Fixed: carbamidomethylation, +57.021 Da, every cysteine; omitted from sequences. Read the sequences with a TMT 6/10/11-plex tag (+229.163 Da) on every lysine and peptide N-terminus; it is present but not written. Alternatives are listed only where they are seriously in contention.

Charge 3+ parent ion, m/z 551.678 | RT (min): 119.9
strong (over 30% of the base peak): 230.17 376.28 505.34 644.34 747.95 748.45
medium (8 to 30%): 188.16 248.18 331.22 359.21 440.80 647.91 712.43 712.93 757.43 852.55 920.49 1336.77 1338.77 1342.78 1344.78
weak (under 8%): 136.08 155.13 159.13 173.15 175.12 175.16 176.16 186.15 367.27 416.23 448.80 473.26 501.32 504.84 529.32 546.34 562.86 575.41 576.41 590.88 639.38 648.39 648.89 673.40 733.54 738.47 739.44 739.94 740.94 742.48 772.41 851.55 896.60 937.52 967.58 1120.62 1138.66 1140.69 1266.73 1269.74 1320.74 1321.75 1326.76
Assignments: 376.28 = y1; 733.54 = y2; 367.27 = y2²⁺; 896.60 = y3; 448.80 = y3²⁺; 505.34 = y4²⁺; 562.86 = y5²⁺; 647.91 = y7²⁺; 359.21 = b1; 416.23 = b2; 529.32 = b3; 644.34 = b4; 757.43 = b5; 920.49 = b6; 639.38 = b7²⁺; 331.22 = a1; 501.32 = a3; 136.08 = immonium Y; 230.17 = cleaved tag
Interpretation: EGLDIYKK [almost certain, 99%]
PTMs: only the fixed ones | Calculated monoisotopic mass: 1652.0117 Da | Explained intensity: 47% | Bond coverage: 7 of 7 | From protein: Phosphatidylinositol-binding clathrin assembly protein (PICALM, Q13492)

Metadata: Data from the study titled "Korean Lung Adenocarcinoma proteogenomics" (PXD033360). The sample was prepared from Homo sapiens. Recorded for this sample: material: lung tissue; clinical group: never-smoker lung adenocarcinoma without EGFR or ALK alteration; extract: tryptic peptides, high-pH reversed-phase fraction, global proteome; fraction: 4. Cleaved with trypsin. MS instrument: Q Exactive | fragmentation: HCD.